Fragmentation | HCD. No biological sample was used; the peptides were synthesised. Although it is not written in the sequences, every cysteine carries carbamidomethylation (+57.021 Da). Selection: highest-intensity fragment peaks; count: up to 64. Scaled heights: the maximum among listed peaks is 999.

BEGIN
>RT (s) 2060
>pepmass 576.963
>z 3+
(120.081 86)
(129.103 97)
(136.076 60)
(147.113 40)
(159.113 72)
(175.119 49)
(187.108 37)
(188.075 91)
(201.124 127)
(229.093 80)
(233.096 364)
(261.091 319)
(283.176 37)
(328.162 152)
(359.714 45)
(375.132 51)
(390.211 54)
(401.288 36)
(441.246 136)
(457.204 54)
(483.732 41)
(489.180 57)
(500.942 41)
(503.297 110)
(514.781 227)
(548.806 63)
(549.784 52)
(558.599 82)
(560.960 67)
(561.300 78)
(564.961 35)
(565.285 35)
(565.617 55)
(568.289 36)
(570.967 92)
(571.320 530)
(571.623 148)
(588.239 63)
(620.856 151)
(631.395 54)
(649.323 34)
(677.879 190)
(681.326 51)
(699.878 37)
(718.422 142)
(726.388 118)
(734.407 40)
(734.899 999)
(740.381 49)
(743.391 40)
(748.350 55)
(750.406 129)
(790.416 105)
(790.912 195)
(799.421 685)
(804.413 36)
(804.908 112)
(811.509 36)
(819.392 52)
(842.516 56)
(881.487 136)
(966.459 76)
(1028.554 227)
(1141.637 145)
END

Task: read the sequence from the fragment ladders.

The 3+ precursor at m/z 576.963 corresponds to a neutral mass of 1727.867 Da.

With water plus a proton (19.018) as the starting point, the y ladder from the C-terminus reads:
y1 175.119: +156.101 = R
y3 390.211: +215.092 = a gap consistent with N + T, or Q + S
y4 503.297: +113.086 = L/I
y5 631.395: +128.098 = K
y6 718.422: +87.027 = S
y7 881.487: +163.065 = Y
y8 1028.554: +147.067 = F
y9 1141.637: +113.083 = L/I
Difference between MH+ and the last y ion: 587.24 = an unassigned stretch

b series | from N-terminus | start H+ (1.007):
b2 261.091: +260.084 = a gap consistent with E + M
b3 375.132: +114.041 = N
b4 489.180: +114.048 = N

Given the precursor mass, the b ion at 489.180 and the y ion at 1141.637 break bonds that are 99.06 apart: V

So far the sequence reads <gap 260.084>NNVLFYSKL<gap 215.092>R, with masses in place of the unread parts. L is written for L/I.

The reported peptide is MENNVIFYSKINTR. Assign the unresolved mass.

- ME: calculated 260.083, observed 260.084
- NT: calculated 215.091, observed 215.092
The peptide's calculated mass is 1727.866 Da.

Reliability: firm
Explained peaks:
m/z 120.081: immonium F
m/z 136.076: immonium Y
m/z 175.119: y1
m/z 229.093: internal-NN
m/z 233.096: a2
m/z 261.091: b2
m/z 328.162: internal-NNV
m/z 359.714: y6++
m/z 375.132: b3
m/z 390.211: y3
m/z 441.246: y7++
m/z 457.204: internal-ENNV
m/z 489.180: b4
m/z 503.297: y4
m/z 514.781: y8++
m/z 571.320: y9++
m/z 620.856: y10++
m/z 631.395: y5
m/z 677.879: y11++
m/z 718.422: y6
m/z 726.388: y12-NH3++
m/z 734.899: y12++
m/z 790.416: y13-H2O++
m/z 790.912: y13-NH3++
m/z 799.421: y13++
m/z 881.487: y7
m/z 1028.554: y8
m/z 1141.637: y9